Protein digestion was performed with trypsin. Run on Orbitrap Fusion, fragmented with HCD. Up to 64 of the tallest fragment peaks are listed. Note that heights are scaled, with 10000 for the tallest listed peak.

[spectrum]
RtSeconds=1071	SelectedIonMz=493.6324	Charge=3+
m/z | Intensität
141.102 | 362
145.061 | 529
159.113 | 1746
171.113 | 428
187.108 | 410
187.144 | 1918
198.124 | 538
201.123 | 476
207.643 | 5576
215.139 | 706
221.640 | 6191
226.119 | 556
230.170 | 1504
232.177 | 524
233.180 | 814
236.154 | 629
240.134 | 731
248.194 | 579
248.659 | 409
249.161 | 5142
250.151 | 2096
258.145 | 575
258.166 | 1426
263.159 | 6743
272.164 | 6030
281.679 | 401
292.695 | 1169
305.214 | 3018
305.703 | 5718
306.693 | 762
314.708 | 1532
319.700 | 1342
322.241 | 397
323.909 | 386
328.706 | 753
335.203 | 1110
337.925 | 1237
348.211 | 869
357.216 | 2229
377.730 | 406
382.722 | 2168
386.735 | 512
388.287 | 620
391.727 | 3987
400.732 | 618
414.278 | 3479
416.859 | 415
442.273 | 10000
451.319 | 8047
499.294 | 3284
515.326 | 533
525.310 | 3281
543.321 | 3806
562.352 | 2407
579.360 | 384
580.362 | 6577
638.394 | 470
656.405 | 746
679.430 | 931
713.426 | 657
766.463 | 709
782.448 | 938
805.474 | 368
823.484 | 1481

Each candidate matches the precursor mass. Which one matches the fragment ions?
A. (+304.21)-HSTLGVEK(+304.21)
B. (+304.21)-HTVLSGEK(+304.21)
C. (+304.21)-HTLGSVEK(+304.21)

C
Matched b and y fragment ions: 6 for A, 6 for B and 14 for C.

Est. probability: 99%
Fragment annotation:
* 451.319 = y(1)
* 580.362 = y(2)
* 679.430 = y(3)
* 766.463 = y(4)
* 823.484 = y(5)
* 442.273 = b(1)
* 221.640 = b(1)++
* 543.321 = b(2)
* 272.164 = b(2)++
* 656.405 = b(3)
* 328.706 = b(3)++
* 713.426 = b(4)
* 357.216 = b(4)++
* 400.732 = b(5)++
* 562.352 = y(2)-H2O
* 281.679 = y(2)-H2O++
* 805.474 = y(5)-H2O
* 525.310 = b(2)-H2O
* 263.159 = b(2)-H2O++
* 638.394 = b(3)-H2O
* 319.700 = b(3)-H2O++
* 348.211 = b(4)-H2O++
* 782.448 = b(5)-H2O
* 391.727 = b(5)-H2O++
* 414.278 = a(1)
* 515.326 = a(2)
* 145.061 = int GS
* 159.113 = int SV-CO
* 171.113 = int LG
* 187.108 = int SV
* 187.144 = int TL-CO
* 215.139 = int TL
* 240.134 = int LGS-H2O
* 258.145 = int LGS
* 305.214 = cleaved tag